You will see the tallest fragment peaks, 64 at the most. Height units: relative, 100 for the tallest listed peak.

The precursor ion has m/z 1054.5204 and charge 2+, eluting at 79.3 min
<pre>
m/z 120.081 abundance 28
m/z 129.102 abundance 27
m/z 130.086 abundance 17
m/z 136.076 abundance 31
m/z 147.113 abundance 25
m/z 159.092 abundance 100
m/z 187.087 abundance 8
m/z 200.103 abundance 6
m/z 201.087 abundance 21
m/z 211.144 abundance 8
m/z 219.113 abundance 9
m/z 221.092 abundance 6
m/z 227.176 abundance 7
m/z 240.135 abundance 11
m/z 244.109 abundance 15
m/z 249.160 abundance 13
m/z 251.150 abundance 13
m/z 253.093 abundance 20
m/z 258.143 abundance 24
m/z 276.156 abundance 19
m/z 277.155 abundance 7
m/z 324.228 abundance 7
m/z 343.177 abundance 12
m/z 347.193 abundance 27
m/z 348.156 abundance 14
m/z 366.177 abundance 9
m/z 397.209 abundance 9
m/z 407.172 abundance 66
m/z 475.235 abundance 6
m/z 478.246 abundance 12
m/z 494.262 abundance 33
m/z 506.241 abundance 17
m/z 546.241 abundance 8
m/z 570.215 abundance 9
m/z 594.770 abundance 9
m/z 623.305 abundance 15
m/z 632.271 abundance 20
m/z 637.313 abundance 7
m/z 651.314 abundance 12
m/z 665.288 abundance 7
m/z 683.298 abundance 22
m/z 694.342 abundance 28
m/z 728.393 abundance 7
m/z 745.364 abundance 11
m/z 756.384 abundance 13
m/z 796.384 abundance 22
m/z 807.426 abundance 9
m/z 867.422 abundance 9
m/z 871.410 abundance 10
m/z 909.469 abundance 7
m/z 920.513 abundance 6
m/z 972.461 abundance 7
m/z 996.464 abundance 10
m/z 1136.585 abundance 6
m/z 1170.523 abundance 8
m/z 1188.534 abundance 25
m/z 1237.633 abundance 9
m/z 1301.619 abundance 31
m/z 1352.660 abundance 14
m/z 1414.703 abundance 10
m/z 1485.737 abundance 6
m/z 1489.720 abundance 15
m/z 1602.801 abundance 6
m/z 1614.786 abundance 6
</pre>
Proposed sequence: YGWVLHDTSELIAEFAEK
Estimated confidence: 99%
Modifications: none; Chemical formula: C98H142N22O30; Cleavages seen: 15 of 17; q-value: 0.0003; Precursor neutral mass: 2107.026 Da; Order taken from the database: Y1-G2, S9-E10
Interpreted peaks:
mz,ion
120.081,imm. F
129.102,y1-H2O
130.086,y1-NH3
136.076,imm. Y
147.113,y1
159.092,imm. W
201.087,int. AE
219.113,int. FA
221.092,b2
227.176,int. LI
244.109,int. GW
251.150,int. LH
253.093,int. HD
258.143,y2-H2O
276.156,y2
343.177,int. GWV
347.193,y3
348.156,int. AEF
366.177,int. LHD
407.172,b3
478.246,a4
494.262,y4
506.241,b4
594.770,b10(2+)
623.305,y5
651.314,b11(2+)
694.342,y6
728.393,a6
745.364,y13(2+)
756.384,b6
807.426,y7
871.410,b7
920.513,y8
972.461,b8
1136.585,y10
1170.523,b10-H2O
1188.534,b10
1237.633,y11
1301.619,b11
1352.660,y12
1414.703,b12
1485.737,b13
1489.720,y13
1602.801,y14
1614.786,b14

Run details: Digestion enzyme: trypsin. Recorded with HCD fragmentation (instrument: Q Exactive).